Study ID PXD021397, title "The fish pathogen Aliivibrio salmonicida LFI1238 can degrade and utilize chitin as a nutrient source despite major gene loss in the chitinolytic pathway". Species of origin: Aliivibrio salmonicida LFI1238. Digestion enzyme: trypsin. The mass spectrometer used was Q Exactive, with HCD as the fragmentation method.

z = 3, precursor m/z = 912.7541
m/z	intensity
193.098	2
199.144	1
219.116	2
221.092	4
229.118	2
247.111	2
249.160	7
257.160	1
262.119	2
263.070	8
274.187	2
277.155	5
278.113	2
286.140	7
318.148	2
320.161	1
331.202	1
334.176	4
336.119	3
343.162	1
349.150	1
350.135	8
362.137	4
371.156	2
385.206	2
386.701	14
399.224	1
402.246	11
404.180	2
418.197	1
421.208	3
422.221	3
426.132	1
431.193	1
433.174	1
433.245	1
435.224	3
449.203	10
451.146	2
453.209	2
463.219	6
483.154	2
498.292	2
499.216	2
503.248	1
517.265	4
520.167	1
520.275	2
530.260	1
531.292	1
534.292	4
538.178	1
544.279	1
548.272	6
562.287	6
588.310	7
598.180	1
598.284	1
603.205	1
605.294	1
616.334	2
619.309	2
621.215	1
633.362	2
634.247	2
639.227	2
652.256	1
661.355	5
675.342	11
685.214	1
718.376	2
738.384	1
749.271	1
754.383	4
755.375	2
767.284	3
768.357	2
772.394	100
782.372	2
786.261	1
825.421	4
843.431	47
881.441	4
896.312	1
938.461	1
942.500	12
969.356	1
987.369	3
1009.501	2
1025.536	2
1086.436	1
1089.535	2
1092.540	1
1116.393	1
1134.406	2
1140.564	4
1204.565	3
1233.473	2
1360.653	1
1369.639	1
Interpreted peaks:
274.187 y2 +VR
402.246 y4 +GA
531.292 y5 +E
588.310 y6 +G
675.342 y7 +S
772.394 y8 +P
386.701 y8++
843.431 y9 +A
422.221 y9++
942.500 y10 +V
1089.535 y11 +M[Oxidation]
1204.565 y12 +D
277.155 b2 +IY
334.176 b3 +G
463.219 b4 +E
562.287 b5 +V
661.355 b6 +V
718.376 b7 +G
881.441 b8 +Y
938.461 b9 +G
1009.501 b10 +A
257.160 y2-NH3
754.383 y8-H2O
755.375 y8-NH3
825.421 y9-H2O
1025.536 y11-CH4SO
1140.564 y12-CH4SO
1360.653 y14-CH4SO
544.279 b5-H2O
1092.540 b11-H2O
249.160 a2
435.224 a4
534.292 a5
633.362 a6
193.098 internal-YG-CO
199.144 internal-VV
219.116 internal-M[Oxidation]V-CO
221.092 internal-YG
229.118 internal-EV
247.111 internal-M[Oxidation]V
263.070 internal-DM[Oxidation]
278.113 internal-GYG
286.140 internal-GEV
318.148 internal-M[Oxidation]VA
320.161 internal-VGY
336.119 internal-DGY
349.150 internal-GYGA
350.135 internal-YGE
362.137 internal-DM[Oxidation]V
371.156 internal-PSGE
385.206 internal-GEVV
426.132 internal-YDM[Oxidation]
433.174 internal-DM[Oxidation]VA
449.203 internal-YGEV
451.146 internal-DGYD
483.154 internal-GYDM[Oxidation]
499.216 internal-PSGEGA
Call: IYGEVVGYGATSDGYDM[Oxidation]VAPSGEGAVR
Match confidence: almost certain, 99%
Mods: oxidation on M17
Molecular formula: C118H178N30O43S
Error: +0.7 ppm
Explained intensity: 83%
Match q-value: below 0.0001
Protein: 3-oxoacyl-[acyl-carrier-protein] synthase 1 (fabB, B6EIW2)
Residues whose order the peaks leave open: I1-Y2, T11-Y15, G24-A25, V26-R27